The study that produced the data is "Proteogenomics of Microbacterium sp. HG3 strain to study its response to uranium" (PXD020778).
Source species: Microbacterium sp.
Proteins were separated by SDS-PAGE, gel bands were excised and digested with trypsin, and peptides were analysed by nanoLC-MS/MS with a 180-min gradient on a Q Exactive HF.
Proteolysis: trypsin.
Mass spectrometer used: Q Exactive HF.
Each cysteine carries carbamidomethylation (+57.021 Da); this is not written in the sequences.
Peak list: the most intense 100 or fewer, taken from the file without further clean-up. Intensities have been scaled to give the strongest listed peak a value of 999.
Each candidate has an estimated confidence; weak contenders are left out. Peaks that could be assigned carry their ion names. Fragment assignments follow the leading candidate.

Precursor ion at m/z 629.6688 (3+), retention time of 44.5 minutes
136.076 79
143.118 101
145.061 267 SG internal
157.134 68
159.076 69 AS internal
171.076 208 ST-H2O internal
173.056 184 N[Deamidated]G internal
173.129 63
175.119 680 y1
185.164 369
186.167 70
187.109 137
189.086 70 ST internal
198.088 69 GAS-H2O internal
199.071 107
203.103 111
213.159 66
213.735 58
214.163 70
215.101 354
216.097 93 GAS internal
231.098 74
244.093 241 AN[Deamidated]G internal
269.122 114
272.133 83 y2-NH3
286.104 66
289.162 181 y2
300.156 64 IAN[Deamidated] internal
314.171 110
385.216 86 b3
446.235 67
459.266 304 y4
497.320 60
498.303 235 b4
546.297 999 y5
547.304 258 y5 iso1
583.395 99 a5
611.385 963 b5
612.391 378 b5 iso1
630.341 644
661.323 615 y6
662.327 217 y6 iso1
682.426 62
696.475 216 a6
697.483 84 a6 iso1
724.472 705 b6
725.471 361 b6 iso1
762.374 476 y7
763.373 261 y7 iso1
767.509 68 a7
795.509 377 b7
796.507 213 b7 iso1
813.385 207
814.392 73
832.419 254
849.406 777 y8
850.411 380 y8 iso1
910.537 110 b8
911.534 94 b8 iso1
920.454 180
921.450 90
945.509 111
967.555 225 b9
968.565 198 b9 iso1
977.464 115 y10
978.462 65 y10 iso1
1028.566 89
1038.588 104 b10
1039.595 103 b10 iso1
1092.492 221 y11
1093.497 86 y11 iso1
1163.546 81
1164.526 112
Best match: IRDIIIAN[Deamidated]GASTDSGINR [0.99]
PTMs: deamidation on N8 | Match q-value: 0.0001 | Protein match: Uridine phosphorylase (deoD, A0A4Y4B700) | Precursor neutral mass: 1885.985 Da